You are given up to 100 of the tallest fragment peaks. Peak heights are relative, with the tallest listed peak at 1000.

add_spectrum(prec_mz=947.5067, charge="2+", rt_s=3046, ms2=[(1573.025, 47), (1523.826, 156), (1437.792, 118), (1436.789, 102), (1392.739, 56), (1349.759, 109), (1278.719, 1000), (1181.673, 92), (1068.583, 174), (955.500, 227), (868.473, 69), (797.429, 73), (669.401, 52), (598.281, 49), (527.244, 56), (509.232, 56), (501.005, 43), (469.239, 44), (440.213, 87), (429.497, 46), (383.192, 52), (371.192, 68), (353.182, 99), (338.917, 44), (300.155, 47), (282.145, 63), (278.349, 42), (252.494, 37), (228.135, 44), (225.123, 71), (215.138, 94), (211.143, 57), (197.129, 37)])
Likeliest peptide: EIGASSAPLLSASFFIGAR, 99%
PTMs: none | Molecular formula: C86H136N22O26 | Monoisotopic mass: 1892.9996 Da | Precursor mass error: -0.4 ppm | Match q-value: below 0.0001 | From protein: NADH-ubiquinone oxidoreductase (CTHT_0010950, G0S0R3) | Position in protein: 28-46 | Observed mass: 1892.999 Da
Assigned peaks:
211.143: int. PL
215.138: a(2)
225.123: b(2)-H2O
282.145: b(3)-H2O
300.155: b(3)
353.182: b(4)-H2O
371.192: b(4)
440.213: b(5)-H2O
527.244: b(6)-H2O
598.281: b(7)-H2O
797.429: y(7)
868.473: y(8)
955.500: y(9)
1068.583: y(10)
1181.673: y(11)
1278.719: y(12)
1349.759: y(13)
1436.789: y(14)
1437.792: y(14) isotope
1523.826: y(15)

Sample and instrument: Sample origin: Thermochaetoides thermophila. Sample conditions: material: purified mitochondrial complex I. Peptides were produced with trypsin as the protease. Fragment spectra were generated by HCD and measured on Orbitrap Fusion Lumos.